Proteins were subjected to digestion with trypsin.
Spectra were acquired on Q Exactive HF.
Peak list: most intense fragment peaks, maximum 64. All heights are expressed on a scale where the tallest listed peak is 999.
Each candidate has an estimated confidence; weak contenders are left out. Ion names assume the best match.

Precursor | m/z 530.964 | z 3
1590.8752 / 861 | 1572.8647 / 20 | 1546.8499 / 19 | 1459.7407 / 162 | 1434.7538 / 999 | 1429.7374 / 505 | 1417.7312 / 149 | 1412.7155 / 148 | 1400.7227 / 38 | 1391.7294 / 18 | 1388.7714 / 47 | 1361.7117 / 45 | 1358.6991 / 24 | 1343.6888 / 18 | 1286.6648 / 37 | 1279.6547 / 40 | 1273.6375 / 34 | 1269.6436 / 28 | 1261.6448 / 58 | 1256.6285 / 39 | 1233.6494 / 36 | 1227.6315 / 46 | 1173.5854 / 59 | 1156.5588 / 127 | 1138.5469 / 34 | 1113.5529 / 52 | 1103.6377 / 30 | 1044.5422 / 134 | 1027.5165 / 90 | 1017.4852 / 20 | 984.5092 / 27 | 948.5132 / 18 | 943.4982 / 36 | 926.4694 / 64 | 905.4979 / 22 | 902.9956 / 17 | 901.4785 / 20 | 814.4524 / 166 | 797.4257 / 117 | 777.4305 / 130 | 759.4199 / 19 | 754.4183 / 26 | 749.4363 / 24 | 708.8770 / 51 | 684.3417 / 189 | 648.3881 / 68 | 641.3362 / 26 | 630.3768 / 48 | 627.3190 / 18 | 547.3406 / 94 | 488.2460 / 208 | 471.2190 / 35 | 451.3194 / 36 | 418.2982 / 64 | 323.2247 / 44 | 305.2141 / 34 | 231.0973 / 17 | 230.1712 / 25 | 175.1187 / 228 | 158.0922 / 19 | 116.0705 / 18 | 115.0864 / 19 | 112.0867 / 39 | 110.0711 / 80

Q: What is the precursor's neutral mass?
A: Neutral mass: 1589.870 Da; formula: (m/z − 1.00728) × 3.

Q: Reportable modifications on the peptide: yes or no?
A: Yes. On the peptide: a TMTpro tag on the N-terminus.

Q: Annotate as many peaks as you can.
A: y1 (175.12); y4 (488.25); y7 (814.45); y8 (943.50); y9 (1044.54); y10 (1173.59); b1 (418.30); b2 (547.34); b3 (648.39); b4 (777.43); b7 (1103.64); y1-NH3 (158.09); y4-NH3 (471.22); y5-NH3 (627.32); y6-NH3 (684.34); y7-NH3 (797.43); y8-NH3 (926.47); y9-NH3 (1027.52); y10-NH3 (1156.56); b3-H2O (630.38); b4-H2O (759.42); a4 (749.44); precursor (1590.88); Imm-R-NH3 (112.09); intact tag (305.21)

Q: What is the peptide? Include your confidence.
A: [TMTpro]-LETELGRPSER - 0.99

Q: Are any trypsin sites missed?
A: It has none.

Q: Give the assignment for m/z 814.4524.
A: m/z 814.4524 is y7: the last 7 residues (LGRPSER), charge 1+.